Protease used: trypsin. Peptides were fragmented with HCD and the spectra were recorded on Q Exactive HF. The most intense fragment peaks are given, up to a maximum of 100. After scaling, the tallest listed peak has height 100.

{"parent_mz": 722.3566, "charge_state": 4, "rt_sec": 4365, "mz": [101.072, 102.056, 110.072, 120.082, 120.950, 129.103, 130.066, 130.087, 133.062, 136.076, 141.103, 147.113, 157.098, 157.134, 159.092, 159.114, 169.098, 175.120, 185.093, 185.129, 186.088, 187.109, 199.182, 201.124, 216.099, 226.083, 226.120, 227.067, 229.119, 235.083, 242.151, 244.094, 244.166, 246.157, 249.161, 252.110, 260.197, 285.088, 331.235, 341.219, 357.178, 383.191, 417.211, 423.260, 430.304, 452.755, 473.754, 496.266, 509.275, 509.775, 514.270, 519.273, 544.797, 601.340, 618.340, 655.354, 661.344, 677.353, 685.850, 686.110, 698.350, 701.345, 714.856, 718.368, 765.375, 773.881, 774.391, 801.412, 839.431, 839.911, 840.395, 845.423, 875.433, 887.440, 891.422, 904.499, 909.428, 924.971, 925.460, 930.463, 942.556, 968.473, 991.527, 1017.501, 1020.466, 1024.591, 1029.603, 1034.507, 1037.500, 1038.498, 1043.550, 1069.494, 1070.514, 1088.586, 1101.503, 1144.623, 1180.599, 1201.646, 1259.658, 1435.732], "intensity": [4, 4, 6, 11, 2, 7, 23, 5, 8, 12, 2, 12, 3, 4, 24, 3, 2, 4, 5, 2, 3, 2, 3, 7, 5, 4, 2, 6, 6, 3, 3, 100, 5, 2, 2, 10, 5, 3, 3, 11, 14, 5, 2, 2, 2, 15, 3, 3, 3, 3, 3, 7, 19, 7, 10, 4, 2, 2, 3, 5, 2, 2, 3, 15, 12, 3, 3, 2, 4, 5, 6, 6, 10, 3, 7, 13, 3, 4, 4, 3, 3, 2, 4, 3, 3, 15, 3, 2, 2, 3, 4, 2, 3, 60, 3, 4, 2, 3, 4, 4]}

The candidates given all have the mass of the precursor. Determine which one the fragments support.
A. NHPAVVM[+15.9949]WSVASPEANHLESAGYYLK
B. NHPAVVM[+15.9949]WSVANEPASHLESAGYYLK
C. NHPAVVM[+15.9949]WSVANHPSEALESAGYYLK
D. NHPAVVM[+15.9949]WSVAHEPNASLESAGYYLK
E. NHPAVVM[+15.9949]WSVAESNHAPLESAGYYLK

Option B.

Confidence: very high, 99%
Fragment matches: y1 147.113, y2 260.197, y3 423.260, y7 801.412, y8 930.463, y9 1043.550, y10 1180.599, y13 1435.732, y13^2+ 718.368, y15^2+ 839.911, y16^2+ 875.433, y17^2+ 924.971, y18^2+ 968.473, b2 252.110, b5 519.273, b6 618.340, b7 765.375, b7^2+ 383.191, b9 1038.498, y1-H2O 129.103, y1-NH3 130.087, y14-H2O^2+ 773.881, b2-NH3 235.083, b9-H2O 1020.466, b19-H2O^2+ 1034.507, int. SAG 216.099, int. PAVVM[+15.9949] 514.270, immonium E 102.056, immonium H 110.072, immonium Y 136.076, immonium W 159.092